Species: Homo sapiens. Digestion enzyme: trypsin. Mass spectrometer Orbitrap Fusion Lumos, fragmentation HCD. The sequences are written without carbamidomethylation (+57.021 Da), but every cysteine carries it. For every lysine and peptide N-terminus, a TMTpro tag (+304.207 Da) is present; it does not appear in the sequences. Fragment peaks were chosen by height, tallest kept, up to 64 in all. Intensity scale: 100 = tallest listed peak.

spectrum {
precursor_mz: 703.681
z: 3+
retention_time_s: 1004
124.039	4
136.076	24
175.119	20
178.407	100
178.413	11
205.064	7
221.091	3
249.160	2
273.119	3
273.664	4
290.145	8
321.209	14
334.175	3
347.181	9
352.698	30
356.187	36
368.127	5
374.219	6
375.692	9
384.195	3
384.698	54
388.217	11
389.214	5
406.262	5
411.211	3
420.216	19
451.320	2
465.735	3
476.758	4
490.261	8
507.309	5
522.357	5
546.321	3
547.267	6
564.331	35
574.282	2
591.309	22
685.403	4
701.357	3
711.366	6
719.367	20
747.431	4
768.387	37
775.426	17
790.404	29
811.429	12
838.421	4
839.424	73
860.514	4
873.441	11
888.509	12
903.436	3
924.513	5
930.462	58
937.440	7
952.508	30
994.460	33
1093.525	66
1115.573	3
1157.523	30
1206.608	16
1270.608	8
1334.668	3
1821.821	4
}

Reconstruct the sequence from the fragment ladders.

Given a precursor m/z of 703.681 and a charge of 3+, the neutral mass equals 2108.021 Da.

Series: y; read from: C-terminus; start: water plus a proton (19.018):
y1 175.119: +156.101 = R
y2 290.145: +115.026 = D
y3 389.214: +99.069 = V
y4 490.261: +101.047 = T
y5 591.309: +101.048 = T
y6 719.367: +128.058 = Q
y7 790.404: +71.037 = A
y8 937.440: +147.036 = M(+15.99)
y9 994.460: +57.020 = G
y10 1157.523: +163.063 = Y
y11 1270.608: +113.085 = L/I
Last y ion to MH+: 838.42 = a gap, left open

b ions: N-terminus first, starting mass one proton (1.007):
b1 406.262: +405.255 = T with the terminal +304.21
b2 507.309: +101.047 = T
b3 564.331: +57.022 = G
b4 711.366: +147.035 = M(+15.99)
b5 768.387: +57.021 = G
b6 839.424: +71.037 = A
b7 952.508: +113.084 = L/I
b8 1115.573: +163.065 = Y

We match the spectrum to TTGM[+15.9949]GAIYGM[+15.9949]AQTTVDR, calculated mass 2108.020 Da. Note that the steps do not separate L from I.

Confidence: 0.99
Interpreted peaks:
175.119	y1 +R
290.145	y2 +D
389.214	y3 +V
490.261	y4 +T
591.309	y5 +T
719.367	y6 +Q
790.404	y7 +A
937.440	y8 +M[+15.9949]
994.460	y9 +G
1157.523	y10 +Y
1270.608	y11 +I
406.262	b1 +T
507.309	b2 +T
564.331	b3 +G
711.366	b4 +M[+15.9949]
768.387	b5 +G
839.424	b6 +A
952.508	b7 +I
1115.573	b8 +Y
273.119	y2-NH3
574.282	y5-NH3
701.357	y6-H2O
873.441	y8-CH4SO
930.462	y9-CH4SO
1093.525	y10-CH4SO
1206.608	y11-CH4SO
1334.668	y13-CH4SO
546.321	b3-H2O
775.426	b6-CH4SO
888.509	b7-CH4SO
811.429	a6
924.513	a7
205.064	int. GM[+15.9949]
221.091	int. YG
334.175	int. IYG
368.127	int. YGM[+15.9949]
136.076	imm(Y)